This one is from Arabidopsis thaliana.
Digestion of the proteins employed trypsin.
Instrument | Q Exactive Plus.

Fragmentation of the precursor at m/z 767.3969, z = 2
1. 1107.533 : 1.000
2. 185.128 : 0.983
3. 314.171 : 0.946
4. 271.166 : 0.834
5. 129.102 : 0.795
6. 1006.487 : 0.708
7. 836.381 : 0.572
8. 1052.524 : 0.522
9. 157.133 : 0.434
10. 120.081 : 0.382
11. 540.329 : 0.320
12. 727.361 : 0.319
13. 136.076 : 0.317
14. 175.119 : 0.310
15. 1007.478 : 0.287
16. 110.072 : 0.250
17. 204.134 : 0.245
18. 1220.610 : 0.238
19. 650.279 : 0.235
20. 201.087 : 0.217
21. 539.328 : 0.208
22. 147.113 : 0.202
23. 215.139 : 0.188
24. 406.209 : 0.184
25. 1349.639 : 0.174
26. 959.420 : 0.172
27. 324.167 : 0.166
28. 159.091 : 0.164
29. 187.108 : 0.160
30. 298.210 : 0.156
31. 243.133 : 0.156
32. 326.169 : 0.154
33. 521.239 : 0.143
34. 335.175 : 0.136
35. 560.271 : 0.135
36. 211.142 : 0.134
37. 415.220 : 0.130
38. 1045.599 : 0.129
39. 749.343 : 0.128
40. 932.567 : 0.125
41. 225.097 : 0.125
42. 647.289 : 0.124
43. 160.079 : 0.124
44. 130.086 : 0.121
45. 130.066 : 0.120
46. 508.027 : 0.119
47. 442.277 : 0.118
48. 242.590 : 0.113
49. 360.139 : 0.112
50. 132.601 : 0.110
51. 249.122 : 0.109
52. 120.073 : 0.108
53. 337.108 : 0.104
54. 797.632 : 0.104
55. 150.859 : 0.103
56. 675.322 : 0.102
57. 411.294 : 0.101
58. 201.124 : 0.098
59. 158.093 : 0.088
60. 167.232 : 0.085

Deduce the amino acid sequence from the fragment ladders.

The neutral mass calculated from the precursor m/z 767.3969 and charge 2+ is 1532.779 Da.

Beginning at water plus a proton (19.018), read the y ions from the C-terminus:
y1 147.113: +128.095 = K
y2 204.134: +57.021 = G
y3 335.175: +131.041 = M
y4 406.209: +71.034 = A
y5 521.239: +115.030 = D
y6 650.279: +129.040 = E
y7 749.343: +99.064 = V
y8 836.381: +87.038 = S
y10 1006.487: +170.106 = a mass that would fit A + V, or G + L/I
y11 1107.533: +101.046 = T
y12 1220.610: +113.077 = L/I
Interval from the last y ion to the full peptide (MH+): 313.18 = a stretch that the mass alone does not identify

b series, N-terminal end first, starting from the mass of a proton (1.007):
b2 185.128: +184.121 = a mass that would fit A + L/I
b3 314.171: +129.043 = E

Together the steps give [184.121]ELT[170.106]SVEDAMGK, with each open stretch written as its mass. L = Leu or Ile.

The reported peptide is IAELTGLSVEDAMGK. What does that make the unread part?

IA weighs 184.121, for the gap of 184.121.
GL weighs 170.106, for the gap of 170.106.
Peptide mass: 1532.776 Da (calculated).

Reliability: confident, 99%
Assignments: y1-H2O 129.102 | y1-NH3 130.086 | y1 147.113 | a2 157.133 | b2 185.128 | y2-NH3 187.108 | AE internal 201.087 | LS internal 201.124 | y2 204.134 | LT internal 215.139 | EL internal 243.133 | b3 314.171 | y3 335.175 | y4 406.209 | AELT internal 415.220 | y5 521.239 | y6 650.279 | y7 749.343 | y8 836.381 | y10 1006.487 | y11 1107.533 | y12 1220.610